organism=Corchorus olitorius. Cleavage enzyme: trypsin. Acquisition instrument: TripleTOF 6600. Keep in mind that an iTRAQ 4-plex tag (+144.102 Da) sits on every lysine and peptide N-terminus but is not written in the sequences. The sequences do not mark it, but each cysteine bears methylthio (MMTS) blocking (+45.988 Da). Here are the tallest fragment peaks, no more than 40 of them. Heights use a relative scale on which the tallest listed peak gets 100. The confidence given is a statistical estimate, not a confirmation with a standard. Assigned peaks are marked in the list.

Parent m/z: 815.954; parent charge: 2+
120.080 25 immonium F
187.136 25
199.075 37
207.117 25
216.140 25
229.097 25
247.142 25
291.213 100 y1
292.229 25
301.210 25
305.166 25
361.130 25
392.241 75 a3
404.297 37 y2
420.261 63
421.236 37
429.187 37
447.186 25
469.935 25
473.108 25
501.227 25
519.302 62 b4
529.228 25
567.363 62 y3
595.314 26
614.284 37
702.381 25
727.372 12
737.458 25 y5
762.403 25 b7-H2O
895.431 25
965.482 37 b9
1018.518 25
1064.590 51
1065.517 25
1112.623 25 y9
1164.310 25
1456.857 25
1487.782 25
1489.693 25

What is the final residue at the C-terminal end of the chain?
K = lysine.

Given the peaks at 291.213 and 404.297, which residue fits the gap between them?
The observed gap, 113.084, agrees with the residue mass of leucine or isoleucine (L/I), 113.084.

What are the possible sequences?
* AGFVSSSNAVYIK (99%)

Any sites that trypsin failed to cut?
No, none.

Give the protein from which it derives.
Germin-like protein (COLO4_30755, A0A1R3H6Z9), residues 119 to 131.

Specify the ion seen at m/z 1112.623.
m/z 1112.623 = y9; the last 9 residues (SSSNAVYIK), charge 1+.